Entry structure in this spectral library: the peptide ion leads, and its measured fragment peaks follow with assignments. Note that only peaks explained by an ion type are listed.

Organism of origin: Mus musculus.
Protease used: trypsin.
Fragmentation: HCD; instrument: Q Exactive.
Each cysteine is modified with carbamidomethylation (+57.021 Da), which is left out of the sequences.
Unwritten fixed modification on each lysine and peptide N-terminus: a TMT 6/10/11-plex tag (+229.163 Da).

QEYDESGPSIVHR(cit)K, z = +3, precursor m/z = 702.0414
102.056/33 [immonium E]
110.072/349 [immonium H]
136.076/50 [immonium Y]
157.097/64 [int PS-28]
167.082/95 [int PS-18]
185.092/53 [int PS]
224.103/83 [int SGP-18]
230.170/381 [cleaved tag]
237.135/87 [int VH]
242.114/32 [int SGP]
327.201/133 [y3-17^2]
330.234/35 [a1]
335.714/50 [y3^2]
358.229/86 [b1]
359.249/27 [y1-17]
376.276/1000 [y1]
376.736/31 [y4-17^2]
487.272/174 [b2]
516.335/210 [y2-17]
533.362/90 [y2]
650.335/96 [b3]
653.395/166 [y3-17]
670.420/96 [y3]
752.462/53 [y4-17]
765.362/264 [b4]
894.405/168 [b5]
963.432/32 [b6-18]
981.436/115 [b6]
1020.444/47 [b7-18]
1038.459/217 [b7]
1204.532/101 [b9-18]
1222.542/60 [b9]
Match confidence: fairly high, 90%